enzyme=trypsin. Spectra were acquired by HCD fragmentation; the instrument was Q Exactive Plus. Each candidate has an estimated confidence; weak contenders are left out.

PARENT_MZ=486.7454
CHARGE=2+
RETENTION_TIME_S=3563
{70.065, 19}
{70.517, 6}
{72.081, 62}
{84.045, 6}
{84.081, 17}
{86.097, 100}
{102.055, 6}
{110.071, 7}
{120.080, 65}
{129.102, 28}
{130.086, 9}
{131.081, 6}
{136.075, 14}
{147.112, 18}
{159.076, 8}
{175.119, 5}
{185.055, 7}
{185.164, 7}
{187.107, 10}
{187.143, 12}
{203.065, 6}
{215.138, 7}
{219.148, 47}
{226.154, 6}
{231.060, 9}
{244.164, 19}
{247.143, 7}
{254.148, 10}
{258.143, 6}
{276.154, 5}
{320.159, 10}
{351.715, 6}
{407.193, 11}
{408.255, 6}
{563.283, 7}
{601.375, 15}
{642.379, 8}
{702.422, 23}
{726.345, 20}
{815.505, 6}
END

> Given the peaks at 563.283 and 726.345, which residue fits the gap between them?
The residue mass of tyrosine (Y) is 163.063, which matches the gap of 163.062.

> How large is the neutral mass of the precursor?
It comes to 971.476 Da, via (m/z − 1.00728) × 2.

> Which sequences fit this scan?
#1 FVYGVMEK (0.99)

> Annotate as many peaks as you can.
ion	m/z
imm V	72.081
imm E-H2O	84.045
imm K-NH3	84.081
imm E	102.055
imm F	120.080
y1-H2O	129.102
y1-NH3	130.086
imm Y	136.075
y1	147.112
a2	219.148
b2	247.143
y2-H2O	258.143
y2	276.154
internal VYG	320.159
y3	407.193
y5	563.283
y6	726.345

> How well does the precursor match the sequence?
The expected m/z is 486.7466, making the error -2.5 ppm.

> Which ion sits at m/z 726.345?
The signal at m/z 726.345 is annotated y6: the last 6 residues (YGVMEK), charge 1+.

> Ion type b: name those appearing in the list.
b2.